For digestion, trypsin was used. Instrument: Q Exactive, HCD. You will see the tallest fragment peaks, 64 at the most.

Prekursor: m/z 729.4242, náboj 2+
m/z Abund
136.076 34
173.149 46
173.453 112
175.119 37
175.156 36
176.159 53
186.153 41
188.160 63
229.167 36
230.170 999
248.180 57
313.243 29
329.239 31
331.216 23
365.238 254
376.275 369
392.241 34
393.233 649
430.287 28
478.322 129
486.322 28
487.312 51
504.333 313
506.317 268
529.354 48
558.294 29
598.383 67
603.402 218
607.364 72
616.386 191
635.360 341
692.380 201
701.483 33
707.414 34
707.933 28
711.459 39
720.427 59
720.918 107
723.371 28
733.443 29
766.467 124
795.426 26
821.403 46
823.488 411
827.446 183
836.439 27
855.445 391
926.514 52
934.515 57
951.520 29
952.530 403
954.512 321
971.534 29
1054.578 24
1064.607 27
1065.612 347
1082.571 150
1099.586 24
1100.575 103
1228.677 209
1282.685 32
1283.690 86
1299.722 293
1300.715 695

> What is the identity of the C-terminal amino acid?
Lysine [K].

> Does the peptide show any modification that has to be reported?
Yes, it has a TMT 6/10/11-plex tag on the N-terminus and a TMT 6/10/11-plex tag on K8.

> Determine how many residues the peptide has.
Residues: 8.

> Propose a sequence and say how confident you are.
(+229.16)-YIEGYVQK(+229.16), firm

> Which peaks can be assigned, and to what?
ion	m/z
imm Y	136.076
tag ion	230.170
a1+	365.238
y1+	376.275
b1+	393.233
a2+	478.322
y2-H2O+	486.322
y2-NH3+	487.312
y2+	504.333
b2+	506.317
y3+	603.402
a3+	607.364
b3+	635.360
b4+	692.380
y4+	766.467
y5+	823.488
a5+	827.446
b5+	855.445
a6+	926.514
y6-H2O+	934.515
y6+	952.530
b6+	954.512
a7+	1054.578
y7+	1065.612
b7+	1082.571